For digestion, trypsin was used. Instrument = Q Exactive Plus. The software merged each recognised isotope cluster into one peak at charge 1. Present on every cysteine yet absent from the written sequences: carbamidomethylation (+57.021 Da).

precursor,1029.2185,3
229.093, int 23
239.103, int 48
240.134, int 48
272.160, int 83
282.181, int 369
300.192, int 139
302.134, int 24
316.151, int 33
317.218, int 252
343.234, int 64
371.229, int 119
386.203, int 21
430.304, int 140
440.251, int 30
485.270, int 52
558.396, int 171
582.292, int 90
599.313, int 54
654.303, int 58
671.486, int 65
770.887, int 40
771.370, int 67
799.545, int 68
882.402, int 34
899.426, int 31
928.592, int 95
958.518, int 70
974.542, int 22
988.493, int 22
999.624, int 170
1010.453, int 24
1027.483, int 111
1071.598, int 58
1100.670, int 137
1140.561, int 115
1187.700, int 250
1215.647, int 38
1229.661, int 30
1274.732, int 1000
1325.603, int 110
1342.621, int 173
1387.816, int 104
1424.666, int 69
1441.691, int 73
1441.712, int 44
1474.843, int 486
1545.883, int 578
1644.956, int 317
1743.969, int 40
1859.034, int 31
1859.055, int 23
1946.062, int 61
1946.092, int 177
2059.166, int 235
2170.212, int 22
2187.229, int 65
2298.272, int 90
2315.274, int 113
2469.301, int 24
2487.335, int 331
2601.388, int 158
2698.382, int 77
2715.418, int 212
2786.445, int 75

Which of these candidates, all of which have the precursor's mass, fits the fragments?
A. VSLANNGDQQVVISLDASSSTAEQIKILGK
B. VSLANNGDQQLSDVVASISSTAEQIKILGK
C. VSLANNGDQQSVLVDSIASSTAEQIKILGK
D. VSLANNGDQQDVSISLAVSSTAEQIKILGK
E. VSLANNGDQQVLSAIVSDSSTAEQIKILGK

Which one? B, VSLANNGDQQLSDVVASISSTAEQIKILGK. In terms of matched b and y ions, the counts are 25 for A, 34 for B, 26 for C, 27 for D and 25 for E.

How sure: high
Ion assignments: y3 at 317.22; y4 at 430.30; y5 at 558.40; y6 at 671.49; y7 at 799.55; y8 at 928.59; y9 at 999.62; y10 at 1100.67; y11 at 1187.70; y12 at 1274.73; y13 at 1387.82; y14 at 1474.84; y15 at 1545.88; y16 at 1644.96; y18 at 1859.06; y19 at 1946.09; y20 at 2059.17; y21 at 2187.23; y22 at 2315.27; y23++ at 1215.65; y24 at 2487.34; y25 at 2601.39; y26 at 2715.42; y27 at 2786.45; b3 at 300.19; b4 at 371.23; b5 at 485.27; b6 at 599.31; b8 at 771.37; b9 at 899.43; b10 at 1027.48; b11 at 1140.56; b13 at 1342.62; b14 at 1441.69; y21-NH3 at 2170.21; y22-NH3 at 2298.27; y24-H2O at 2469.30; y26-NH3 at 2698.38; b3-H2O at 282.18; b6-NH3 at 582.29; b9-NH3 at 882.40; b10-NH3 at 1010.45; b13-NH3 at 1325.60; b14-NH3 at 1424.67; a4 at 343.23; internal NN at 229.09; internal SLA at 272.16; internal SDV at 302.13; internal LSD at 316.15; internal SLAN at 386.20